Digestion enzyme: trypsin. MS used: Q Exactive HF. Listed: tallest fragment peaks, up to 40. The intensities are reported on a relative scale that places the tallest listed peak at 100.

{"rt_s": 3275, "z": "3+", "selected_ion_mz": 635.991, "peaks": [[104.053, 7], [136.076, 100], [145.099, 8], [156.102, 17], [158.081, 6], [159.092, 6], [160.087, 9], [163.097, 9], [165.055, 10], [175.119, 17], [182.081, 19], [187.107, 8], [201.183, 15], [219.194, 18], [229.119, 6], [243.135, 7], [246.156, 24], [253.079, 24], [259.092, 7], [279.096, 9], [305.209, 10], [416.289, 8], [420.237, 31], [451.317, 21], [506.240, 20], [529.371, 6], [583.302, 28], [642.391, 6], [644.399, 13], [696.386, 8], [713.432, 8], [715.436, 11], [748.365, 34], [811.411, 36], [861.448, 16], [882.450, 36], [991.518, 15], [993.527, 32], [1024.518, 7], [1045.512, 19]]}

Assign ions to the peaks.
* 175.119 = y(1)
* 246.156 = y(2)
* 506.240 = y(4)
* 748.365 = y(6)
* 861.448 = y(7)
* 1024.518 = y(8)
* 420.237 = b(1)
* 583.302 = b(2)
* 696.386 = b(3)
* 811.411 = b(4)
* 882.450 = b(5)
* 1045.512 = b(6)
* 229.119 = internal-ID
* 243.135 = internal-LE
* 104.053 = imm. M
* 136.076 = imm. Y

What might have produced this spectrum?
[iTRAQ8plex]-DYIDAYLLEMEAR, very high

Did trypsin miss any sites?
The peptide contains none.